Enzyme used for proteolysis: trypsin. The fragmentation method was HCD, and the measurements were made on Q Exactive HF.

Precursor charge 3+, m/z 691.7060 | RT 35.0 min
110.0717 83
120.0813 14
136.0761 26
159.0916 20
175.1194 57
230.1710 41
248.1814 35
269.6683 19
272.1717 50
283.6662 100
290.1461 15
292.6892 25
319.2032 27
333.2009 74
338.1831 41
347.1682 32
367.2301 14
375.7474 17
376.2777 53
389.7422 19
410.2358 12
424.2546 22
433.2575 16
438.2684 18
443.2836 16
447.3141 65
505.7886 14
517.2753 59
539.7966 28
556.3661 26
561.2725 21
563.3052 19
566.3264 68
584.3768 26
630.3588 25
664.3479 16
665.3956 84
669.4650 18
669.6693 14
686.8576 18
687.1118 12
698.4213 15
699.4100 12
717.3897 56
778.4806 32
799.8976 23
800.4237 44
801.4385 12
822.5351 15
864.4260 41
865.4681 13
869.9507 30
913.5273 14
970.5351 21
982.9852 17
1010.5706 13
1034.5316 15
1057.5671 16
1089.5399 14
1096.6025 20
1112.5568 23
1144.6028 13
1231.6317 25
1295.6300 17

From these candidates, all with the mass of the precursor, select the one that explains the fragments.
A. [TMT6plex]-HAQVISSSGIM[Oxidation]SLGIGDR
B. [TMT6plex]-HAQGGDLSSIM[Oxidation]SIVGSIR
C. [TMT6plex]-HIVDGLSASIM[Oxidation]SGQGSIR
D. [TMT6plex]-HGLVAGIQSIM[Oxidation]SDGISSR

Candidate A, [TMT6plex]-HAQVISSSGIM[Oxidation]SLGIGDR. Tally of matched b and y ions: 19 for A, 6 for B, 2 for C and 3 for D.

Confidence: 99%
Peak annotations: b3^2 (283.6662), b4 (665.3956), immonium H (110.0717), b4^2 (333.2009), b3 (566.3264), y5 (517.2753), y1 (175.1194), y7 (717.3897), y8-CH4SO (800.4237), y8 (864.4260), cleaved tag (230.1710), b5 (778.4806), y3 (347.1682), b9-H2O^2 (539.7966), y13-CH4SO (1231.6317), y6 (630.3588), b6-H2O^2 (424.2546), y10-CH4SO (970.5351), b9 (1096.6025), b5^2 (389.7422), b2 (438.2684), y13 (1295.6300), b6^2 (433.2575), y11-CH4SO (1057.5671), y10 (1034.5316), y2 (290.1461), b1 (367.2301), y12-CH4SO (1144.6028)